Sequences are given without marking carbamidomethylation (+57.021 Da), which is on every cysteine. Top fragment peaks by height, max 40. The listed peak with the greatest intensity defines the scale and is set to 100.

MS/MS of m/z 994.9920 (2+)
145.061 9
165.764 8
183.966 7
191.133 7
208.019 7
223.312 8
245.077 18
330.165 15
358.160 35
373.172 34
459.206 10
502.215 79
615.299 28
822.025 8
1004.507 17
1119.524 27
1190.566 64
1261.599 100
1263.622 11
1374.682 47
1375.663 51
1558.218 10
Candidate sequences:
  [Carbamyl]-TIDEILAADQEDESLRK, highly likely, 85%
Modifications: carbamylation on the N-terminus; Chemical formula: C82H137N23O34; Theoretical neutral mass: 1987.9698 Da; Precursor error: -0.2 ppm; Matched intensity: 79%; Bond coverage: 8 of 16
Labelled peaks: 1261.599: y11+, 502.215: b4+, 1190.566: y10+, 1374.682: y12+, 358.160: int(IDE), 373.172: b3+, 615.299: b5+, 1119.524: y9+, 245.077: int(DE), 1004.507: y8+, 330.165: int(ESL), 145.061: b1+

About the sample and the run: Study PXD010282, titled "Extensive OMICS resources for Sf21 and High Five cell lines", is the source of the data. The study's record names Spodoptera frugiperda and Trichoplusia ni. Experimental condition: strain: High Five; material: cells; extract: tryptic peptides, high pH reversed-phase prefractionated; method: MaxQuant Andromeda peak list, HCD FTMS. Digestion: trypsin. Multiply charged fragments may be listed at their singly charged m/z, since the data were charge-deconvoluted.